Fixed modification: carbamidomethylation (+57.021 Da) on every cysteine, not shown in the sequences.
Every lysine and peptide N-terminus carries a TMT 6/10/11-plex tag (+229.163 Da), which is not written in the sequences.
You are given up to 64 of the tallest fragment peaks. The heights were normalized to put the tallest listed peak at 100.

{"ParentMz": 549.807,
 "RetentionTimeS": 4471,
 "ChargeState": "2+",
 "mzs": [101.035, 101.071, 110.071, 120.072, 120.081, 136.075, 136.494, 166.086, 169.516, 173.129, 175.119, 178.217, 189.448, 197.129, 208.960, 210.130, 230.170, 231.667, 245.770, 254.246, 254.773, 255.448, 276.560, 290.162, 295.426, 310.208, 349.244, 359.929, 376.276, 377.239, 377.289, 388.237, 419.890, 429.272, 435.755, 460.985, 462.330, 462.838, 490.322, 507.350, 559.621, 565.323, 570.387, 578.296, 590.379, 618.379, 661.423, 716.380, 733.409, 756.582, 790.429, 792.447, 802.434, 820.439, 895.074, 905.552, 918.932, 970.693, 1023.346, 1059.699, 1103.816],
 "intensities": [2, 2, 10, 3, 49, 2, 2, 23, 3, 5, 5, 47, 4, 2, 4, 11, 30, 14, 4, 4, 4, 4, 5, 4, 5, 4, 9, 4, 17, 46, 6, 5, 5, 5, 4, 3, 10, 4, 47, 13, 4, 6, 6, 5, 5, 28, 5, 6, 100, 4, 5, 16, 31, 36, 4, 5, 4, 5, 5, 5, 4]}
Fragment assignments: 166.09 [y_1]; 377.24 [b_1]; 490.32 [b_2]; 618.38 [b_3]; 733.41 [b_4]; 820.44 [b_5]; 716.38 [b_4-17]; 802.43 [b_5-18]; 349.24 [a_1]; 462.33 [a_2]; 590.38 [a_3]; 792.45 [a_5]; 101.07 [immonium Q]; 120.08 [immonium F]; 230.17 [tag ion]
Best candidate: FIQDSIF [0.99]
Modifications: only the fixed ones | Monoisotopic mass: 1097.5960 Da | Cleavages seen: 6 of 6 | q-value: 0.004 | Species: Mus musculus | Measured neutral mass: 1097.599 Da | Termini: one end was not made by the enzyme | Residues the ladder does not order: none

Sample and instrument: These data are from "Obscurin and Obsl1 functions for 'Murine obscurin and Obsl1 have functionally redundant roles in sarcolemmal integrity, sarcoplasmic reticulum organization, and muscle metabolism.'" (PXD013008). The sample is from Mus musculus. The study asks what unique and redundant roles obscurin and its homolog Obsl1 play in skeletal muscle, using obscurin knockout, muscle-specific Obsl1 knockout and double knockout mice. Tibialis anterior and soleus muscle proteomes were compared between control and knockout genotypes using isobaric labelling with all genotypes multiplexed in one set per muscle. Conditions of this sample: run type: fraction series; material: tibialis anterior muscle. Digestion enzyme: trypsin. Mass spectrometer: LTQ Orbitrap Elite. Fragmentation method: HCD.